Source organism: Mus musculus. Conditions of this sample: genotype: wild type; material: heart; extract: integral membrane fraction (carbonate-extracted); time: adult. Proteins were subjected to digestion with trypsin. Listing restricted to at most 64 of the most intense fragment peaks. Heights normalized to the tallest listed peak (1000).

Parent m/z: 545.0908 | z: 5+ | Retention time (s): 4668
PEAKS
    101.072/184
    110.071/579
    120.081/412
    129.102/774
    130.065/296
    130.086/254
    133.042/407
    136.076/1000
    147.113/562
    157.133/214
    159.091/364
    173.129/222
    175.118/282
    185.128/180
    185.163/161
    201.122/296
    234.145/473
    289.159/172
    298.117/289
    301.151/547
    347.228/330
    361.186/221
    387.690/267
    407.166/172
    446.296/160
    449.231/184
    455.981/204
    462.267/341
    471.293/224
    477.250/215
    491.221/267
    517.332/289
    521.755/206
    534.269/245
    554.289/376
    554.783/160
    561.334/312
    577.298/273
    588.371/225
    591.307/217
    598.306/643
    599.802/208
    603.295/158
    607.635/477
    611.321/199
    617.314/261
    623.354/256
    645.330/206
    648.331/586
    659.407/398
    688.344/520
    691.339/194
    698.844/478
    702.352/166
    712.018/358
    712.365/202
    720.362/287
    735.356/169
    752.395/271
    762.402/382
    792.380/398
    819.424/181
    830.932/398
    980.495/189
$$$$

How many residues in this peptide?
26 residues in total.

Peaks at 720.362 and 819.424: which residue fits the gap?
A difference of 99.062 is observed; it matches valine (V), residue mass 99.068.

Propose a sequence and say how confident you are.
#1 (-17.03)-QGTHITVVAHSRPVGHC(+57.02)LEAAAVLSK (99%)

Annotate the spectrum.
101.072: imm. Q, 110.071: imm. H, 129.102: y1-H2O, 130.086: y1-NH3, 133.042: imm. C(cam), 147.113: y1, 234.145: y2, 347.228: y3, 407.166: b4, 446.296: y4, 517.332: y5, 554.289: b16³⁺, 588.371: y6, 591.307: y11-NH3²⁺, 603.295: b6-H2O, 607.635: b17³⁺, 611.321: y17³⁺, 645.330: b18³⁺, 659.407: y7, 688.344: b19³⁺, 702.352: b7-H2O, 712.018: b20³⁺, 720.362: b7, 762.402: b15²⁺, 819.424: b8, 830.932: b16²⁺